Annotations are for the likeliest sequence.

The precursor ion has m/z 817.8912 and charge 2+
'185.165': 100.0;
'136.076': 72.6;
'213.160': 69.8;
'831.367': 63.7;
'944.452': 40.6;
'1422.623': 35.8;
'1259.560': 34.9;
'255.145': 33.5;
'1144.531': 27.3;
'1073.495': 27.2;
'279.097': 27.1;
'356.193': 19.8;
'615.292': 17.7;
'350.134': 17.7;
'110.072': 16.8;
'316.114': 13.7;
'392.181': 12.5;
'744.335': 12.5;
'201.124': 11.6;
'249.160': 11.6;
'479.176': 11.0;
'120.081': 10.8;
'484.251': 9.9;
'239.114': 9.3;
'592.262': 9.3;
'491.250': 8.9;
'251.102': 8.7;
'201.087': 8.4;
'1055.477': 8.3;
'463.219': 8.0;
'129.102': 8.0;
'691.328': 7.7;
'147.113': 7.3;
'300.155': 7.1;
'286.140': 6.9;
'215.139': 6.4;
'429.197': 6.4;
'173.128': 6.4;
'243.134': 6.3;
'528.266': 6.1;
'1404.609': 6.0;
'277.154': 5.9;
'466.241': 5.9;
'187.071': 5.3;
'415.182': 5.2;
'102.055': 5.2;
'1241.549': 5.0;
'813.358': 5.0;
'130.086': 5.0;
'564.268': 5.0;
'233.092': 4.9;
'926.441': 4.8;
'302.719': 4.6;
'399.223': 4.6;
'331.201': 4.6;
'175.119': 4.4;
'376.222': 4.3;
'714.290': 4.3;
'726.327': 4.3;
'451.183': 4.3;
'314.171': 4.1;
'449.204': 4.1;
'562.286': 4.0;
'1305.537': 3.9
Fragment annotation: immonium E (102.055), immonium H (110.072), immonium Y (136.076), internal LS-CO (173.128), a2 (185.165), internal DA (187.071), internal AE (201.087), internal LS (201.124), b2 (213.160), internal EL-CO (215.139), internal TH (239.114), internal EL (243.134), internal LY-CO (249.160), internal YD-CO (251.102), y2 (255.145), internal LY (277.154), internal YD (279.097), internal AEL (314.171), internal DAE (316.114), internal YDA (350.134), y3 (356.193), b3 (376.222), internal LYD (392.181), internal DAEL (429.197), internal LYDA (463.219), y4-H2O (466.241), internal YDAE (479.176), y4 (484.251), b4 (491.250), b5 (562.286), y5 (615.292), b6 (691.328), y6-H2O (726.327), y6 (744.335), y7-H2O (813.358), y7 (831.367), y8-H2O (926.441), y8 (944.452), y9-H2O (1055.477), y9 (1073.495), y10 (1144.531), y11-H2O (1241.549), y11 (1259.560), y12-H2O (1404.609), y12 (1422.623)
Best hit: VLYDAELSQ[+0.9840]MQTHV [0.99]
Modified residues: deamidation on Q9
Chemical formula: C71H111N17O25S
Theoretical neutral mass: 1633.7658 Da
Precursor error: +1.3 ppm
Intensity explained: 88%
Bonds covered: 11 of 13
Protein match: Keratin, type II cytoskeletal 4 (KRT4, P19013)
Position in protein: 274-287
Taxon: Homo sapiens
Precursor neutral mass: 1633.768 Da
Residues whose order the peaks leave open: V1-L2, H13-V14

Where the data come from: The analysed material came from Homo sapiens. Experimental condition: material: saliva; clinical group: healthy; fraction: 5. Fragmentation technique: HCD.